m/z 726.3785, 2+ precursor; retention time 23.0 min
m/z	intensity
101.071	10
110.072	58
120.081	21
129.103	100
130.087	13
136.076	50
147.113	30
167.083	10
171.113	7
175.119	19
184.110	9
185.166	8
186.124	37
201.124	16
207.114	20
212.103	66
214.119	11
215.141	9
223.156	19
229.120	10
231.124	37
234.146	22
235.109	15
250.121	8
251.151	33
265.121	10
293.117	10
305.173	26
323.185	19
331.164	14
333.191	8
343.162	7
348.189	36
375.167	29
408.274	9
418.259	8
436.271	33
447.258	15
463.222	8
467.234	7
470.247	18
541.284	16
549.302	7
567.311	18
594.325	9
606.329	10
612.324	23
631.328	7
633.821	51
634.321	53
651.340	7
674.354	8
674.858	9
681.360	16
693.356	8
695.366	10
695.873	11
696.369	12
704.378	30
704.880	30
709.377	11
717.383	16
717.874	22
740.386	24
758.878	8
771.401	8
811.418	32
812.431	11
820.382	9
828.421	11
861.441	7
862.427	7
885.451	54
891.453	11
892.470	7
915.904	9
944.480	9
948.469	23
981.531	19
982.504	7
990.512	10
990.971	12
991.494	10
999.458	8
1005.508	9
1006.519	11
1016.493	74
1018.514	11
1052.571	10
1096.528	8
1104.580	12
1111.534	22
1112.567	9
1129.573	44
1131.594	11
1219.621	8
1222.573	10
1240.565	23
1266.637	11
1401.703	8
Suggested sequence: GKHLMGFSFVNSK (prob. 0.99)
Mods: none | Bonds covered: 11 of 12 | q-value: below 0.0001 | Order taken from the database: G1-K2
Labelled peaks: {"110.072": "imm(H)", "120.081": "imm(F)", "129.103": "y1-H2O", "130.087": "y1-NH3", "147.113": "y1", "186.124": "b2", "234.146": "y2", "305.173": "b3-H2O", "323.185": "b3", "331.164": "y3-NH3", "348.189": "y3", "408.274": "a4", "418.259": "b4-H2O", "436.271": "b4", "447.258": "y4", "549.302": "b5-H2O", "567.311": "b5", "594.325": "y5", "606.329": "b6-H2O", "633.821": "y11++", "634.321": "y11++ isotope", "681.360": "y6", "717.383": "precursor-H2O++", "717.874": "precursor-NH3++", "771.401": "b7", "828.421": "y7", "885.451": "y8", "999.458": "y9-NH3", "1005.508": "b9", "1006.519": "b9 isotope", "1016.493": "y9", "1104.580": "b10", "1129.573": "y10", "1266.637": "y11"}

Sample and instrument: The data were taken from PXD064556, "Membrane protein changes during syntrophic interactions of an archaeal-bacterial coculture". Species in the dataset: Nitratidesulfovibrio vulgaris str. Hildenborough and Methanococcus maripaludis S2. Conditions of this sample: treatment: monoculture; material: whole cells; medium: CCMA medium, anaerobic, 37 °C; time: stationary phase. Enzymatic digestion was performed using trypsin. Precursors were fragmented using HCD; instrument: Orbitrap Exploris 480.